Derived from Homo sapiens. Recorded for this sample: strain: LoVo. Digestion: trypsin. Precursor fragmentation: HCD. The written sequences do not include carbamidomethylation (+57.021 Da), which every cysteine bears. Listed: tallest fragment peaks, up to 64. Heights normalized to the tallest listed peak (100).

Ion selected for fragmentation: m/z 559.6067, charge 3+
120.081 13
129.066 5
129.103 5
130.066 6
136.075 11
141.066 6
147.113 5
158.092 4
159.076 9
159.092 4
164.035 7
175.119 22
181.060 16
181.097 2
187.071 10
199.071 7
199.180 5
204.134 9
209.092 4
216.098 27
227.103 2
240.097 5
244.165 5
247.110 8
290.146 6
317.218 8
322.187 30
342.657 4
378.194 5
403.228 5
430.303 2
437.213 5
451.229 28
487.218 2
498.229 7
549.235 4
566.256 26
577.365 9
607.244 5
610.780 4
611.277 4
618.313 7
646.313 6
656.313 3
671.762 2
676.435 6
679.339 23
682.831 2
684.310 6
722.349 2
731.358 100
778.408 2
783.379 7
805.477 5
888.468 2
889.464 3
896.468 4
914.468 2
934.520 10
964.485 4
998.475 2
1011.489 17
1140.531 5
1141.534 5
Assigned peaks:
175.119	y1 +R
322.187	y2 +F
451.229	y3 +E
566.256	y4 +N(deam)
679.339	y5 +L
778.408	y6 +V
964.485	y7 +W
618.313	y9++ +RD
682.831	y10++ +E
731.358	y11++ +P
216.098	b2 +SQ
998.475	b8
158.092	y1-NH3
549.235	y4-NH3
722.349	y11-H2O++
199.071	b2-NH3
209.092	internal PE-H2O
227.103	internal PE
498.229	internal PERD
684.310	internal PERDW
783.379	internal PERDWV
120.081	imm(F)
159.092	imm(W)
Best hit: SQPERDWVLN(deam)EFR [secure]
PTMs: deamidation on N10 | Molecular formula: C74H109N21O24 | Theoretical neutral mass: 1675.7954 Da | Share of listed intensity explained: 58% | Cleavages seen: 10 of 12 | Protein: Probable ATP-dependent RNA helicase DDX17 (DDX17, Q92841) | Position in protein: 453-465 | Protein's organism: Homo sapiens | Measured neutral mass: 1675.798 Da | Order taken from the database: S1-Q2, R5-D6